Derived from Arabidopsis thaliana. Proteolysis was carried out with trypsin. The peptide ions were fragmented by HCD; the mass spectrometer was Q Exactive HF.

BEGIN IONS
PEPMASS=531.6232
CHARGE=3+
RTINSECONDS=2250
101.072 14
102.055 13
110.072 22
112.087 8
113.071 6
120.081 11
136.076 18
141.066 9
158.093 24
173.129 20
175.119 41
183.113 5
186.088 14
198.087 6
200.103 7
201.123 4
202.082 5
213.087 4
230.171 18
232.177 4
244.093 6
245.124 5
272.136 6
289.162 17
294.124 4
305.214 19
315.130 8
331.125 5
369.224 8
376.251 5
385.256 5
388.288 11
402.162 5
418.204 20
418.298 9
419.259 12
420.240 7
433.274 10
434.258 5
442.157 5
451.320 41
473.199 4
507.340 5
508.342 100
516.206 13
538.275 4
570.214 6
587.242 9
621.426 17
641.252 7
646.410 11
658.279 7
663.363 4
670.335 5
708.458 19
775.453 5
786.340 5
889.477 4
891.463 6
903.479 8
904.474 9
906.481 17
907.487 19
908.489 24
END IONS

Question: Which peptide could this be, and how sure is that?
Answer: NASNEAAQVSIGK(+304.21) (near certain, 99%)

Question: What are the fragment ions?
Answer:
101.072	imm Q
102.055	imm E
158.093	a2
186.088	b2
245.124	a3
305.214	intact tag
315.130	internal-NEA
331.125	internal-SNE
402.162	internal-ASNE
451.320	y1
508.342	y2
516.206	b5
570.214	b6-NH3
587.242	b6
621.426	y3
641.252	b7-NH3
658.279	b7
708.458	y4
786.340	b8

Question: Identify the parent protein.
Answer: Eukaryotic translation initiation factor 4E-1 (EIF4E1, O23252), residues 190 to 202 (not unique: other genes encoding it, 2).

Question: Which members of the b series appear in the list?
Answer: b2, b5, b6, b7 and b8.

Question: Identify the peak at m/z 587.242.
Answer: The annotation at m/z 587.242 is b6, which stands for the first 6 residues (NASNEA), charge 1+.

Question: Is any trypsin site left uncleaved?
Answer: The peptide contains none.